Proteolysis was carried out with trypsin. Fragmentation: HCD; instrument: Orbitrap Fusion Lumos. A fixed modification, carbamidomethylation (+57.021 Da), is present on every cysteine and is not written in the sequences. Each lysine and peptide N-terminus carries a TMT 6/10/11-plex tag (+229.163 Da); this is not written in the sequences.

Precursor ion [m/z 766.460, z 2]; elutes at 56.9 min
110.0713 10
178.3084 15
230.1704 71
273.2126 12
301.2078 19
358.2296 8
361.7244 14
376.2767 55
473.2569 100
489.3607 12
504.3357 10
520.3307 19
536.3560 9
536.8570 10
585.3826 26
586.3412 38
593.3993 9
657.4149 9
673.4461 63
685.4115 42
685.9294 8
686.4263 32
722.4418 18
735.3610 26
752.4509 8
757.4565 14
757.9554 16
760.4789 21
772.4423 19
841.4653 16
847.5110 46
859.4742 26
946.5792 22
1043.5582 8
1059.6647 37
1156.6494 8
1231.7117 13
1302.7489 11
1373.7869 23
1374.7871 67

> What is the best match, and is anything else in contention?
AGDLVSSPSLK (0.99)

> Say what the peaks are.
230.1704 tag ion
273.2126 a1
301.2078 b1
358.2296 b2
376.2767 y1
473.2569 b3
489.3607 y2
586.3412 b4
657.4149 a5
673.4461 y4
685.4115 b5
757.4565 p-H2O²⁺
757.9554 p-H2O²⁺ M+1
760.4789 y5
772.4423 b6
841.4653 b7-H2O
847.5110 y6
859.4742 b7
946.5792 y7
1043.5582 b9
1059.6647 y8
1156.6494 b10
1231.7117 y10